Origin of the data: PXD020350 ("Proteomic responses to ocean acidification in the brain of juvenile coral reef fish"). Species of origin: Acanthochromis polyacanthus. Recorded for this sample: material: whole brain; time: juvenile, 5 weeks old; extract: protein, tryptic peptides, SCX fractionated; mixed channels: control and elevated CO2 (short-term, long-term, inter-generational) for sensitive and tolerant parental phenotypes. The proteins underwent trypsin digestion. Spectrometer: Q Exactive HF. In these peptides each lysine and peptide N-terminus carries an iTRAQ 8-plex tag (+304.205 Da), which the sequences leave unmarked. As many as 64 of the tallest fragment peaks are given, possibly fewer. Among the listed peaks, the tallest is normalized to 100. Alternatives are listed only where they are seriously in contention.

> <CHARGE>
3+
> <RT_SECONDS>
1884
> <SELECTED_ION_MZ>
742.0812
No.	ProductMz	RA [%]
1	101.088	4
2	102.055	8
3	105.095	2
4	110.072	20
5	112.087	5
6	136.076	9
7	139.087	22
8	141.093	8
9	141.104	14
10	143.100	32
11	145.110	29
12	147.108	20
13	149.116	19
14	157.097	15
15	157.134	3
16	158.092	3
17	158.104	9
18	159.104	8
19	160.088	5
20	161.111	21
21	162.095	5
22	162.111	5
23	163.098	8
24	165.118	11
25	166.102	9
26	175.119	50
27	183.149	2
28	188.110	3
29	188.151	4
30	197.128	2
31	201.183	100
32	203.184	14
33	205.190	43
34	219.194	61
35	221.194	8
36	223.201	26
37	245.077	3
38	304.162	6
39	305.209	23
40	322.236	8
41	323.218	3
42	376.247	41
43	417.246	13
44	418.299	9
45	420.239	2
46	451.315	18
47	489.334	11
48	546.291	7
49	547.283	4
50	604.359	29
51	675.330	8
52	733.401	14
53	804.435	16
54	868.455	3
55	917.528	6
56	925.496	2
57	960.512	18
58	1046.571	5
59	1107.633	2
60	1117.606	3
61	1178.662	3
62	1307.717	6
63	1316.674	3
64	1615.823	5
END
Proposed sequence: ALDEALEAKEELER 0.99
Mods: only the fixed ones
Mass error: +0.4 ppm
Share of listed intensity explained: 27%
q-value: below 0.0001
From protein: Myosin heavy chain 10 (A0A3Q1FYM5)
Location: 885-898
Order taken from the database: none
Annotated peaks: 102.055: E immonium | 112.087: R-NH3 immonium | 158.092: y1-NH3 | 175.119: y1 | 304.162: y2 | 376.247: b1 | 417.246: y3 | 489.334: b2 | 546.291: y4 | 604.359: b3 | 675.330: y5 | 733.401: b4 | 804.435: b5 | 868.455: y12²⁺ | 917.528: b6 | 1046.571: b7 | 1107.633: y6 | 1117.606: b8 | 1178.662: y7 | 1307.717: y8